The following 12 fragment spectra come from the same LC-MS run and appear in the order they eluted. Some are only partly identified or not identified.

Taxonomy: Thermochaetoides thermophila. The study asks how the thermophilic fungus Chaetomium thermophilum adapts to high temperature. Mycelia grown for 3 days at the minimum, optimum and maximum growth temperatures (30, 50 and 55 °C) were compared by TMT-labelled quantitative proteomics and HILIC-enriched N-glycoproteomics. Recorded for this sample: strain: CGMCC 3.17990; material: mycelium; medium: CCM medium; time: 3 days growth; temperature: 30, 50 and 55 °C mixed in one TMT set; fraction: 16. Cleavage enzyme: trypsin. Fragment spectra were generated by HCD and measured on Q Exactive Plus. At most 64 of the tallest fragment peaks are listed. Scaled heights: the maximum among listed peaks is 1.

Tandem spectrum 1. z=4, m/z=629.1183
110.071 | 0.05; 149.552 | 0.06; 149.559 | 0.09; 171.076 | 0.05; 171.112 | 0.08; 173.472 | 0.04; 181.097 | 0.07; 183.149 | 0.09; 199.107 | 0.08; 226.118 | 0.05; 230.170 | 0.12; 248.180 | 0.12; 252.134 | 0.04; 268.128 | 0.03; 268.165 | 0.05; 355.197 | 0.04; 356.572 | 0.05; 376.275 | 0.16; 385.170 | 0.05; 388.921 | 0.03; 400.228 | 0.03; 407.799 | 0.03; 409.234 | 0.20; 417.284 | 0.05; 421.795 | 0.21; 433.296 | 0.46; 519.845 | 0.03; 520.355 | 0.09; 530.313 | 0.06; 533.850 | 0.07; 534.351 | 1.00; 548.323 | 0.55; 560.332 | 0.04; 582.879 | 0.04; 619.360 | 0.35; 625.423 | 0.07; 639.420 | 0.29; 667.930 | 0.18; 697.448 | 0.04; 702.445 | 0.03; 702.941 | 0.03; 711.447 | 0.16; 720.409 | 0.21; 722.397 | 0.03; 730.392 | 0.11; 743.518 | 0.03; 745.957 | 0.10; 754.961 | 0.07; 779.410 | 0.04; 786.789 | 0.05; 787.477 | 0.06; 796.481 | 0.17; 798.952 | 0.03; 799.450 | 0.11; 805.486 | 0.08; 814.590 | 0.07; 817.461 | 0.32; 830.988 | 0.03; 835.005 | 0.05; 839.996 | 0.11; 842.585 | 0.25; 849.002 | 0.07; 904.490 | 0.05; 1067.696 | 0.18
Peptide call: [TMT6plex]-K[TMT6plex]VGVPQPIGSSTSPTAN[Deamidated]GK[TMT6plex]
Estimated probability: 99%
Share of listed intensity explained: 81%
Bond coverage: 15 of 18
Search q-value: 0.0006
Protein's organism: Chaetomium thermophilum
Residues the ladder does not order: K1-G3, P5-Q6
Annotation: internal IG 171.11, internal PT-H2O 181.10, internal PT 199.11, internal PQ 226.12, tag ion 230.17, internal PIG 268.17, internal PIGS 355.20, y1 376.28, internal PTAN[Deamidated] 385.17, y6-H2O^2 400.23, y6^2 409.23, b4^2 421.80, y2 433.30, y3-H2O 530.31, b6^2 534.35, y3 548.32, b7^2 582.88, y4 619.36, b8^2 639.42, b9^2 667.93, b10-H2O^2 702.45, b10-H2O^2 13C 702.94, b10^2 711.45, y5 720.41, b3 743.52, b11-H2O^2 745.96, b11^2 754.96, b12-H2O^2 796.48, y6-H2O 799.45, b12^2 805.49, a4 814.59, y6 817.46, b13-H2O^2 840.00, b4 842.59, b13^2 849.00, y7 904.49, b6 1067.70

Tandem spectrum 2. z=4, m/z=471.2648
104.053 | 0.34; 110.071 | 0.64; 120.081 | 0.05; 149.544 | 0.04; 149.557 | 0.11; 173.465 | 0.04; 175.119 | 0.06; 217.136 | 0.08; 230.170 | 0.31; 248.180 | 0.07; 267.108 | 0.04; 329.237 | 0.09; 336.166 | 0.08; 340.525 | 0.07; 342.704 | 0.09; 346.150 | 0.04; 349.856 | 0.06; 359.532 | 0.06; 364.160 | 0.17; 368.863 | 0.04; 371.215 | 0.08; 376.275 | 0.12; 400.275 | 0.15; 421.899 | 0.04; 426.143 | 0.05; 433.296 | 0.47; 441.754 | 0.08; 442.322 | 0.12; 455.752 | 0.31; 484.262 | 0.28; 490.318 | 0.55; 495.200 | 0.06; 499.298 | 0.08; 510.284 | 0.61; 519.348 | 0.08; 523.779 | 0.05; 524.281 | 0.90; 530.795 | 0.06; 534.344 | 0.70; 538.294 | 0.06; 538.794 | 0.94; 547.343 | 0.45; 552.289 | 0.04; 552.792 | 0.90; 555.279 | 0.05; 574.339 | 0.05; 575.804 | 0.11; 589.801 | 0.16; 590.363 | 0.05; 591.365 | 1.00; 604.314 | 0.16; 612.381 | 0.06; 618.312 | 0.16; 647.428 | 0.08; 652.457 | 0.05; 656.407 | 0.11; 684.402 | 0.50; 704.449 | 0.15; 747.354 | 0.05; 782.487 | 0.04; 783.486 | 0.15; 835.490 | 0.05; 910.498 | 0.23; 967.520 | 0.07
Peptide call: [TMT6plex]-GLFHPEH[Carbamidomethyl]MITGK[TMT6plex]
Estimated probability: 30%
Could also be: [TMT6plex]-GLFHPEHM[Carbamidomethyl]ITGK[TMT6plex] (confidence 25%)
Localization is not certain.
Annotation, taking the likeliest candidate: imm. M 104.05, imm. H 110.07, imm. F 120.08, tag ion 230.17, b4^2 342.70, internal HPE-H2O 346.15, internal HPE 364.16, b7^3 368.86, y1 376.28, b2 400.28, y2 433.30, b6^2 455.75, a3 519.35, y3 534.34, b3 547.34, b7^2 552.79, b8^2 618.31, y4 647.43, a4 656.41, b4 684.40, b6 910.50

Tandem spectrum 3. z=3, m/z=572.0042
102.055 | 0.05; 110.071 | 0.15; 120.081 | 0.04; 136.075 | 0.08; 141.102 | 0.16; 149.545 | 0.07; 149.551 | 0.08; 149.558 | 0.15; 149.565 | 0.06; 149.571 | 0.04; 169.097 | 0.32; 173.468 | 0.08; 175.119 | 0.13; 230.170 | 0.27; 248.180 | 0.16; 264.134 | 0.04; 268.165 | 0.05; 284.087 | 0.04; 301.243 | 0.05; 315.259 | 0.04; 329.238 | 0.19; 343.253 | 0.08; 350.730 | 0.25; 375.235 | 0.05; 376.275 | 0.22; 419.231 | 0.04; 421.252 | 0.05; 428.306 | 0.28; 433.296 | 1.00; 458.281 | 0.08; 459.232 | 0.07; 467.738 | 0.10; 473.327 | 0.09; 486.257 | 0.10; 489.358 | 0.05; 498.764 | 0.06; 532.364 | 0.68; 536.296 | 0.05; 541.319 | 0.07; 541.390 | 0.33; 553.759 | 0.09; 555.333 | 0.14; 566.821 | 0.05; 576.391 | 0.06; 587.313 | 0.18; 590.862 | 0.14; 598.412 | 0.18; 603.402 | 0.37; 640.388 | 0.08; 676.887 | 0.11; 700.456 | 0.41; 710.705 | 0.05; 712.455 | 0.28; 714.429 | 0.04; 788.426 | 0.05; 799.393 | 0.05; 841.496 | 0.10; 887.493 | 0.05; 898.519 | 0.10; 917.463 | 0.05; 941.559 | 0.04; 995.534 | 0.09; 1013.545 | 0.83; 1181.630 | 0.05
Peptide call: [TMT6plex]-VVLGNEGDPAVGK[TMT6plex] at M+1
Estimated probability: 99%
Share of listed intensity explained: 66%
Bond coverage: 12 of 12
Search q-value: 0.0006
Protein's organism: Chaetomium thermophilum
Residues the ladder does not order: none
Annotation: imm. E 102.06, internal PA-CO 141.10, internal PA 169.10, tag ion 230.17, internal PAV 268.17, a1 301.24, b1 329.24, y5^2 350.73, y1 376.28, b2 428.31, y2 433.30, y3 532.36, b3 541.39, b4 598.41, y4 603.40, y5 700.46, b5 712.46, b6 841.50, b7 898.52, b8-H2O 995.53, b8 1013.55, b10 1181.63

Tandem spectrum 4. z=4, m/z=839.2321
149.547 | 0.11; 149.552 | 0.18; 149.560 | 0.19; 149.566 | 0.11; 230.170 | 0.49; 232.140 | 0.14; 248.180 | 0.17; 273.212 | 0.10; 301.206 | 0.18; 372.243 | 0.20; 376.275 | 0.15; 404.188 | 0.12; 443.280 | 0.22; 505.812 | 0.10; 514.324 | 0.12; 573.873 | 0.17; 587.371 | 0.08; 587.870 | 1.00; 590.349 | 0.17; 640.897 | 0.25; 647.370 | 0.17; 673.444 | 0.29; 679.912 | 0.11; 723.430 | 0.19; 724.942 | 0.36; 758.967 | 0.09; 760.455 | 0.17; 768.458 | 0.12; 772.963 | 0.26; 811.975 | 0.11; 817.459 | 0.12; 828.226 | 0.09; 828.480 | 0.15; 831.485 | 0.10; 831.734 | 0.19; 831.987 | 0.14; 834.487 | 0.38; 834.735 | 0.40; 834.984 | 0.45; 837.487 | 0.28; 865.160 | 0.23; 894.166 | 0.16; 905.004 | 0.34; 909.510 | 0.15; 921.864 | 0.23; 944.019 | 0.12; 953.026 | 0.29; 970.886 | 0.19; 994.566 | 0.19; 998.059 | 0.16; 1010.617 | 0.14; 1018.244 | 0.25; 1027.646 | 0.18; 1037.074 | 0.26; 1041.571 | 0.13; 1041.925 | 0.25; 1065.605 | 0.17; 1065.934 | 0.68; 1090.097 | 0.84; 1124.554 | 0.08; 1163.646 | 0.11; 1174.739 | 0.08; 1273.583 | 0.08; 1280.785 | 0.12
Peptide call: [TMT6plex]-AAAFGIGK[TMT6plex]PSSVEGSSPAPGVPTRPSLK[TMT6plex] at M+1
Estimated probability: 99%
Share of listed intensity explained: 78%
Bond coverage: 19 of 27
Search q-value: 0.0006
Protein's organism: Chaetomium thermophilum
Residues the ladder does not order: G7-K8, P17-A18, P19-V21, P22-R24, P25-L27
Annotation: tag ion 230.17, a1 273.21, b1 301.21, b2 372.24, y1 376.28, b3 443.28, y7-NH3^2 505.81, y7^2 514.32, b8^2 587.87, b4 590.35, y10^2 640.90, b5 647.37, y4 673.44, b10^2 679.91, b11^2 723.43, y12^2 724.94, b6 760.46, y13^2 768.46, b12^2 772.96, y14^2 811.98, b13-H2O^2 828.48, y15-H2O^2 831.49, y15-H2O^2 13C 831.99, prec-H2O^4 834.49, prec-NH3^4 834.74, prec-NH3^4 13C 834.98, b13^2 837.49, y22^3 865.16, b24^3 894.17, y16^2 905.00, b15^2 909.51, y24^3 921.86, b16-H2O^2 944.02, b16^2 953.03, y25^3 970.89, y26^3 994.57, y18^2 998.06, y7-NH3 1010.62, y27^3 1018.24, y7 1027.65, b18^2 1037.07, y19^2 1041.57, y20^2 1090.10, b21^2 1163.65, b8 1174.74, y10 1280.79

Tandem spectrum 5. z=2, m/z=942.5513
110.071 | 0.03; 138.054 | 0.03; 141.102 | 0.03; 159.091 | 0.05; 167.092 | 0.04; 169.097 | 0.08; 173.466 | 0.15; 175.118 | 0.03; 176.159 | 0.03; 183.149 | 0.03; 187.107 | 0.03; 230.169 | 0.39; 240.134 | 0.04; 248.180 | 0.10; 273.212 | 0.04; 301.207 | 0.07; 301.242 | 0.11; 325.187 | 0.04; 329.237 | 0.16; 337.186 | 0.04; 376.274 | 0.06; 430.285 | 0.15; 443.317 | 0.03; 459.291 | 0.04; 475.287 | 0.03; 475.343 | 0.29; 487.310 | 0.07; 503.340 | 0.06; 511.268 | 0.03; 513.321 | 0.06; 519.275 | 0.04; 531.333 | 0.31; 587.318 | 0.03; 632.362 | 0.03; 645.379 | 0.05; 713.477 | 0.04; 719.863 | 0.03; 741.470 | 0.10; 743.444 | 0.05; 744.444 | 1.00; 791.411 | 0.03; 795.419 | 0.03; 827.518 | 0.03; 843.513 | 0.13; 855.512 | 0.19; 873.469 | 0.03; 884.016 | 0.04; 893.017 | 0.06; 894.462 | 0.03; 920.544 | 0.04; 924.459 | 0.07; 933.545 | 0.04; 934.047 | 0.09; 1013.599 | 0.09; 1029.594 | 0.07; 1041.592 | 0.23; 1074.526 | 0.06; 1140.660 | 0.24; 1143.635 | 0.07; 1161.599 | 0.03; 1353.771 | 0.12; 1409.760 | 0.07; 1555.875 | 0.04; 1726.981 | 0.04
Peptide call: [TMT6plex]-VTTPINWVPGDK[TMT6plex]V
Estimated probability: 99%
Share of listed intensity explained: 72%
Bond coverage: 9 of 12
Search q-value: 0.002
Protein's organism: Chaetomium thermophilum
Peptide ends: one end was not made by the enzyme
Residues the ladder does not order: P4-I5, P9-D11
Annotation: imm. W 159.09, tag ion 230.17, a1 301.24, internal PIN 325.19, b1 329.24, b2 430.29, y2 475.34, a3 503.34, internal PINW 511.27, b3-H2O 513.32, b3 531.33, a5 713.48, b5 741.47, y5 744.44, a6 827.52, y6 843.51, b6 855.51, b12^2 884.02, prec-H2O^2 933.55, prec-NH3^2 934.05, a7 1013.60, y7 1029.59, b7 1041.59, b8 1140.66, y8 1143.64, y10 1353.77, b11 1409.76, y12 1555.88

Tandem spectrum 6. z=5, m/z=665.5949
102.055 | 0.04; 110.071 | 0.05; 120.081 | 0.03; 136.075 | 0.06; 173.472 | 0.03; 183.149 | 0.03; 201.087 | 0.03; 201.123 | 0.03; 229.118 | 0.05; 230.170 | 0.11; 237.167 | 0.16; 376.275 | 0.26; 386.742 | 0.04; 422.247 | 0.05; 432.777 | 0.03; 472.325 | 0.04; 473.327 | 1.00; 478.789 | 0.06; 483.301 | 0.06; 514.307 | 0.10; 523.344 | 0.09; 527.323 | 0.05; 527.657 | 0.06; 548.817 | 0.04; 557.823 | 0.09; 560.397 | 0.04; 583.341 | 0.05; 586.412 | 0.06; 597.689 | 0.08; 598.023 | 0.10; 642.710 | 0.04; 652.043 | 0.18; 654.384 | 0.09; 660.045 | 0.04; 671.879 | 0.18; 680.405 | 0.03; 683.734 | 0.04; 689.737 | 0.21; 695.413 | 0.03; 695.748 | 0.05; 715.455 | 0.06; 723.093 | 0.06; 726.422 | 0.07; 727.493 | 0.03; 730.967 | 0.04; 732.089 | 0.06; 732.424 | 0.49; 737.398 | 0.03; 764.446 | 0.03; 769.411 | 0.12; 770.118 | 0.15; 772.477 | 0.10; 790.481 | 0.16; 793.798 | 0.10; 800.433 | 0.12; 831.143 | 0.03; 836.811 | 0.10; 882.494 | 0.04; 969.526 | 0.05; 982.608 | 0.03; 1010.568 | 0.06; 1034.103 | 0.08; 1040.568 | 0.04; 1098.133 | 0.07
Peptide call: [TMT6plex]-LLIGTHTAEGK[TMT6plex]PNYLQIAEVEIPK[TMT6plex] at M+2
Estimated probability: 99%
Share of listed intensity explained: 66%
Bond coverage: 16 of 23
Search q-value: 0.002
Protein's organism: Chaetomium thermophilum
Residues the ladder does not order: L1-T5, A8-E9, G10-K11, P12-N13
Annotation: imm. E 102.06, imm. H 110.07, imm. Y 136.08, internal AE 201.09, internal EV-CO 201.12, internal EV 229.12, tag ion 230.17, y2^2 237.17, y1 376.28, b6^2 432.78, y2 473.33, b7^2 483.30, b11^3 527.32, b11^3 13C 527.66, b9^2 583.34, y3 586.41, b13^3 597.69, b13^3 13C 598.02, b14^3 652.04, b15^3 689.74, y4 715.46, b5 727.49, b16^3 732.42, b17^3 770.12, b11^2 790.48, b18^3 793.80, b19^3 836.81, b15^2 1034.10, b16^2 1098.13

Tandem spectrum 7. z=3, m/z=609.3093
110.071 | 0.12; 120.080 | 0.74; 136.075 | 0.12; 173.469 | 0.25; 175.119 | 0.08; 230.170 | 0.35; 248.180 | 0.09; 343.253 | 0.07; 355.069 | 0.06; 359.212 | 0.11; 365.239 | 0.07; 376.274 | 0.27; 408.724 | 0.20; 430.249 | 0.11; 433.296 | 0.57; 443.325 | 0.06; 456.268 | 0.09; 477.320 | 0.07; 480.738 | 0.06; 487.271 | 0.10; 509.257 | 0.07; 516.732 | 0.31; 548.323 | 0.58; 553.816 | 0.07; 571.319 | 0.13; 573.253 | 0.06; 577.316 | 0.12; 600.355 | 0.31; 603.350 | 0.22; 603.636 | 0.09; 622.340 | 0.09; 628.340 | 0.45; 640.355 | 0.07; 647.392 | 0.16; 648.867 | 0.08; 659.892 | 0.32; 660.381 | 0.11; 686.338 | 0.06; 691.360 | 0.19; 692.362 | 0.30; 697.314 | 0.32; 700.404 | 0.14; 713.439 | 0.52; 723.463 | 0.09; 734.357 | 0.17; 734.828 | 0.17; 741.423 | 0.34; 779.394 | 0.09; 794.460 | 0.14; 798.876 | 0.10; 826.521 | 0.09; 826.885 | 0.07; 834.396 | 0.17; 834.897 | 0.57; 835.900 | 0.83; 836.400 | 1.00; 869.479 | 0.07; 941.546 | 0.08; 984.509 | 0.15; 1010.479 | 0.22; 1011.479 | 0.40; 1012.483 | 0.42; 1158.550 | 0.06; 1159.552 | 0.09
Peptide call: [TMT6plex]-EAFNFGDFVDGK[TMT6plex] with a sodium ion in place of a proton (+21.982 Da); the site is not settled
Estimated probability: 90%
Protein's organism: Chaetomium thermophilum
Annotation: imm. F 120.08, tag ion 230.17, b1 359.21, y1 376.27, b2 430.25, y2 433.30, y3 548.32, b3 577.32, prec-NH3^3 603.64, y4 647.39, b4 691.36, y11^2 734.36, y5 794.46

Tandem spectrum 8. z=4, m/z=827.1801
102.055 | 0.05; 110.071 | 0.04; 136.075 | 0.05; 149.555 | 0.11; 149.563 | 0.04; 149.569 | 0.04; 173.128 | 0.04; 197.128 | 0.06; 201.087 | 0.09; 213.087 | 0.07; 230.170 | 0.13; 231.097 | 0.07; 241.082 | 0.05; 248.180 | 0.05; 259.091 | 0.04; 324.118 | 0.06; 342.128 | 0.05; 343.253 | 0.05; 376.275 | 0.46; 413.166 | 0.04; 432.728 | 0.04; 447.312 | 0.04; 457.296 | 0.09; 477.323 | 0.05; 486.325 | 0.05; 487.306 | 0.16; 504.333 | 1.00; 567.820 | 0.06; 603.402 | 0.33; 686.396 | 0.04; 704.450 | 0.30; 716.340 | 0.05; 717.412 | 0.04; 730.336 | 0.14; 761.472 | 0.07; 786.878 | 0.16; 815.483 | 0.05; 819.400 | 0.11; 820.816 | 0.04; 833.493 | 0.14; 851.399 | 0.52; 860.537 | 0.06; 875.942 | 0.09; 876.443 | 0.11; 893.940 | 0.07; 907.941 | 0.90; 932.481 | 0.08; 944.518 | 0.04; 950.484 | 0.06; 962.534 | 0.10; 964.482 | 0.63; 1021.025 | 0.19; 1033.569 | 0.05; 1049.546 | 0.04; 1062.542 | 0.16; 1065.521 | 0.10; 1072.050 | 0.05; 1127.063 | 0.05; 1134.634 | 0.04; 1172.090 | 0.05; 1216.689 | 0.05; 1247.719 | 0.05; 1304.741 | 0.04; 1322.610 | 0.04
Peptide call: [TMT6plex]-INPYM[Oxidation]SNPC[Carbamidomethyl]HIELILTEAEETVQK[TMT6plex] at M+2
Estimated probability: 99%
Share of listed intensity explained: 78%
Bond coverage: 18 of 23
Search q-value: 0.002
Protein's organism: Chaetomium thermophilum
Residues the ladder does not order: P3-Y4, M5-N7, P8-C9, T16-E17
Annotation: imm. E 102.06, imm. H 110.07, imm. Y 136.08, internal EA 201.09, internal TE-H2O 213.09, tag ion 230.17, internal TE 231.10, internal EE-H2O 241.08, internal EE 259.09, b1 343.25, y1 376.28, b2 457.30, y2-H2O 486.33, y2-NH3 487.31, y2 504.33, y3 603.40, y4 704.45, b4 717.41, b10^2 730.34, b11^2 786.88, y5-H2O 815.48, y5 833.49, b12^2 851.40, b13^2 907.94, y6-H2O 944.52, y6 962.53, b14^2 964.48, b15^2 1021.03, y7 1033.57, b16-H2O^2 1062.54, b7 1065.52, b17-H2O^2 1127.06, b9 1322.61

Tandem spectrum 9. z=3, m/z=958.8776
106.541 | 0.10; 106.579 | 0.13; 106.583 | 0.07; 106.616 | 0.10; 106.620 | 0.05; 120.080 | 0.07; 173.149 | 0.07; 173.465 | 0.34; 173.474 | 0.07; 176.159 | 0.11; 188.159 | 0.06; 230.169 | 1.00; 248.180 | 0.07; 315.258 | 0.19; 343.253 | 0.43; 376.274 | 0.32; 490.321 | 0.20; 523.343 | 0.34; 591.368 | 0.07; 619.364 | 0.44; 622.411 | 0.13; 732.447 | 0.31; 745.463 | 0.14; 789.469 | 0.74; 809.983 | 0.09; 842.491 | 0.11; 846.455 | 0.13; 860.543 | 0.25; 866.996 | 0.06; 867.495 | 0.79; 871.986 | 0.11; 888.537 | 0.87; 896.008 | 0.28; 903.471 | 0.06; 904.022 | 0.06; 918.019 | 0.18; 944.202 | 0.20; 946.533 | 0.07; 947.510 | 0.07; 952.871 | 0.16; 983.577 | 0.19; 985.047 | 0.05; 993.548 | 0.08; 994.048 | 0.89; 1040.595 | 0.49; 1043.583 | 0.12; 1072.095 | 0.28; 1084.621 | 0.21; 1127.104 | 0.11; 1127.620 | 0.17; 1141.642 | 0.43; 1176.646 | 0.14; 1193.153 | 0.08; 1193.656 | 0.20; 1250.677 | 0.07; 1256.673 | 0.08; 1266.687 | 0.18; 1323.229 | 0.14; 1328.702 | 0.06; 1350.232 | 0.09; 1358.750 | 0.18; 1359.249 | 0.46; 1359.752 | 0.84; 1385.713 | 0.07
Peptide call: [TMT6plex]-LFELGVPFK[TMT6plex]ED[Carbamidomethyl]TPTYVFK[TMT6plex]
Estimated probability: 30%
Annotation: imm. F 120.08, tag ion 230.17, a1 315.26, b1 343.25, y1 376.27, b2 490.32, y2 523.34, a3 591.37, b3 619.36, y3 622.41, b4 732.45, b9^2 745.46, b5 789.47, b10^2 809.98, a6 860.54, y10^2 871.99, b6 888.54, b11^2 896.01, internal PFK[TMT6plex]ED[Carbamidomethyl] 903.47, b12^2 946.53, prec-H2O^3 952.87, y6 983.58, y12-H2O^2 985.05, y12^2 994.05, y13^2 1043.58, y14^2 1072.10, y7 1084.62, b15^2 1127.10, b16^2 1176.65, y16^2 1193.15, y16^2 13C 1193.66, y8 1256.67, y17^2 1266.69, y9 1385.71

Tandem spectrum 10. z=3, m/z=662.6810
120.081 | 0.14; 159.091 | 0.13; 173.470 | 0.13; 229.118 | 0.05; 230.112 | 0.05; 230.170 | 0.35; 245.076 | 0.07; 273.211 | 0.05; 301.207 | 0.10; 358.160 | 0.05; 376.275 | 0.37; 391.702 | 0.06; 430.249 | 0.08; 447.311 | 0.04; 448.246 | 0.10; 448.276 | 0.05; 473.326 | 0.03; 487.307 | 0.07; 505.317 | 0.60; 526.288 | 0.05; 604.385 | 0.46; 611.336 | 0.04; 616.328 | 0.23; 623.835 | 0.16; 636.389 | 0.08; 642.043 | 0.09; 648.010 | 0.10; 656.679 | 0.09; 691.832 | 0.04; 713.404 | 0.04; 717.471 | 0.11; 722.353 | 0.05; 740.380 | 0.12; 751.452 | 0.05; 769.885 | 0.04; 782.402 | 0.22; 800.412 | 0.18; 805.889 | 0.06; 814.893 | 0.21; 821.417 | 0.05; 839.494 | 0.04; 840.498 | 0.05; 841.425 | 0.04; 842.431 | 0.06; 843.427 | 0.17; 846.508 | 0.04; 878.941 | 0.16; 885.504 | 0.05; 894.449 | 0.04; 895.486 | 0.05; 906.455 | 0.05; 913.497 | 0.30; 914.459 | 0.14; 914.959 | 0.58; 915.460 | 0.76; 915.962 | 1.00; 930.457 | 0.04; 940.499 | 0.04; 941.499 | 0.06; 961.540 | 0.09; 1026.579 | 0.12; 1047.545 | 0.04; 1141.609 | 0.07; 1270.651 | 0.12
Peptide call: not identified

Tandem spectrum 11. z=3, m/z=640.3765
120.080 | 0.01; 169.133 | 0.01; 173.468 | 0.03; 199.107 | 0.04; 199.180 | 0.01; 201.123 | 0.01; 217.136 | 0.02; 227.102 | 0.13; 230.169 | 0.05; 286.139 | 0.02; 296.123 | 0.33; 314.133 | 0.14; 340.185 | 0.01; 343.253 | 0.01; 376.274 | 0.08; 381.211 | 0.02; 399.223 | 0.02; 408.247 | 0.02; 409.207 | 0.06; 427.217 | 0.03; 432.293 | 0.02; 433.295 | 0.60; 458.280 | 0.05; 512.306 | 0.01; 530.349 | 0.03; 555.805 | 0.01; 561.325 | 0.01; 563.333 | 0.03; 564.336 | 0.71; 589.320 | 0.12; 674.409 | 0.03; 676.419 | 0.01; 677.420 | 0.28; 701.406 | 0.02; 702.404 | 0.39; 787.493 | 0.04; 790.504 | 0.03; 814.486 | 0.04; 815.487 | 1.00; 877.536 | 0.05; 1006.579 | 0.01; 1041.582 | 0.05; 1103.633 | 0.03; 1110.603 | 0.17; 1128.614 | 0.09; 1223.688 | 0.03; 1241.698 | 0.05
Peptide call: [TMT6plex]-IDMILPESLIMGK[TMT6plex] at M+1
Estimated probability: 99%
Share of listed intensity explained: 92%
Bond coverage: 12 of 12
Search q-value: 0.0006
Protein's organism: Chaetomium thermophilum
Residues the ladder does not order: none
Annotation: internal PE-CO 199.11, internal SL 201.12, internal PE 227.10, tag ion 230.17, internal PES-H2O 296.12, internal PES 314.13, internal LPE 340.19, b1 343.25, y1 376.27, internal LPES 427.22, y2 433.30, b2 458.28, a3 561.33, y3 564.34, b3 589.32, a4 674.41, y4 677.42, b4 702.40, a5 787.49, y5 790.50, b5 815.49, y6 877.54, y7 1006.58, b7 1041.58, y8 1103.63, b8-H2O 1110.60, b8 1128.61, b9-H2O 1223.69, b9 1241.70

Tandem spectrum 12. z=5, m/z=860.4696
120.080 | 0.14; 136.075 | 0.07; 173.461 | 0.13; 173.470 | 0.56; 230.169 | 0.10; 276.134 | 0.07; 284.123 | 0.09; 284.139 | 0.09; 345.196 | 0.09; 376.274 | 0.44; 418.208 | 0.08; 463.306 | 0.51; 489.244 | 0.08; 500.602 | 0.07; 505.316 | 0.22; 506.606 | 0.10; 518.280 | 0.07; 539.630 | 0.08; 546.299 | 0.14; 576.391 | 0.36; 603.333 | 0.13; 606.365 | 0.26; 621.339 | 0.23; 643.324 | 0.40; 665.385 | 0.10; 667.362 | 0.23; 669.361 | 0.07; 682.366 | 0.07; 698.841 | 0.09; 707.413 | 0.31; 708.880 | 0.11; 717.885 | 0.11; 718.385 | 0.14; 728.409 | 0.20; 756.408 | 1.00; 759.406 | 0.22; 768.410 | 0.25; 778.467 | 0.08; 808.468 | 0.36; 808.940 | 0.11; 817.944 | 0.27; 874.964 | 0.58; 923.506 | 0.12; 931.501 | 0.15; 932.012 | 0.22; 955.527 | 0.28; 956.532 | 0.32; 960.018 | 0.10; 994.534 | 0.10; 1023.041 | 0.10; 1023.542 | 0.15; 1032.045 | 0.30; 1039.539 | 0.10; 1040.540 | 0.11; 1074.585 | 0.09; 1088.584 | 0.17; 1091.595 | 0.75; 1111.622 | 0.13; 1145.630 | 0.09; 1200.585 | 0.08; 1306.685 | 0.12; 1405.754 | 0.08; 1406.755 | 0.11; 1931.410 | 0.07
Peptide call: [TMT6plex]-K[TMT6plex]DMSDGLQTTVNLGSGLIAGFAAAIVSQPADTMLSK[TMT6plex] at M+3
Estimated probability: 99%
Share of listed intensity explained: 52%
Bond coverage: 20 of 35
Protein's organism: Chaetomium thermophilum
Residues the ladder does not order: K1-D5, G6-L7, I18-I25, S27-Q28, D31-M33
Annotation: imm. F 120.08, tag ion 230.17, internal AGF 276.13, internal PAD 284.12, y1 376.27, y2 463.31, b5^2 518.28, y8^2 546.30, y3 576.39, b7^2 603.33, b8^2 667.36, b9-H2O^2 708.88, b9^2 717.89, b9^2 13C 718.39, b10-H2O^2 759.41, b10^2 768.41, b11-H2O^2 808.94, b11^2 817.94, b12^2 874.96, y6 923.51, b13^2 931.50, b14^2 960.02, y7 994.53, b16-H2O^2 1023.04, b16-H2O^2 13C 1023.54, b16^2 1032.05, prec^4 1074.59, b17^2 1088.58, y8 1091.60, y21^2 1145.63, y10 1306.69, y11 1405.75, y11 13C 1406.76